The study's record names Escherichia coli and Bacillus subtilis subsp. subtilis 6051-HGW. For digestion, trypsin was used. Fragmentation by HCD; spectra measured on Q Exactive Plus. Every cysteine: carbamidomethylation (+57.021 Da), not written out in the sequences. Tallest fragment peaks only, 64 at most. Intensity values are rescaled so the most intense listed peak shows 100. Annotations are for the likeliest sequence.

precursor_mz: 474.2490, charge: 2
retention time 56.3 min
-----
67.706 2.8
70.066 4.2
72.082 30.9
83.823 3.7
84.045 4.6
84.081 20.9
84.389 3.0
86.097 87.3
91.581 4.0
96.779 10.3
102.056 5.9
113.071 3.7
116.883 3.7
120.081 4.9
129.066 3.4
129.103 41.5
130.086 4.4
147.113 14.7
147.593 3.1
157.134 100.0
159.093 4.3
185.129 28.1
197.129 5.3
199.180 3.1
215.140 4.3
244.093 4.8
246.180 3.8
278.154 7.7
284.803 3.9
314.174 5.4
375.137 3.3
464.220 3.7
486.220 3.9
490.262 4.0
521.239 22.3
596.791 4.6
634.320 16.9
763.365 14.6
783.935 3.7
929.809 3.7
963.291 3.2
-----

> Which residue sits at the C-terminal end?
K, lysine.

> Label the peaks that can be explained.
147.11 y1; 278.15 y2; 464.22 y4; 521.24 y5; 634.32 y6; 763.37 y7; 185.13 b2; 314.17 b3; 129.10 y1-18; 130.09 y1-17; 157.13 a2; 244.09 internal GGE; 375.14 internal GGEM; 84.05 Imm-E-18; 84.08 Imm-K-17; 86.10 Imm-L/I; 102.06 Imm-E

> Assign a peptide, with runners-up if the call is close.
AIELGGEMK
Estimated probability: 99%

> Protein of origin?
Tryptophan synthase alpha chain (trpA, P07601, Bacillus subtilis), residues 75 to 83.

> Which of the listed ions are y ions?
y1, y2, y4, y5, y6 and y7.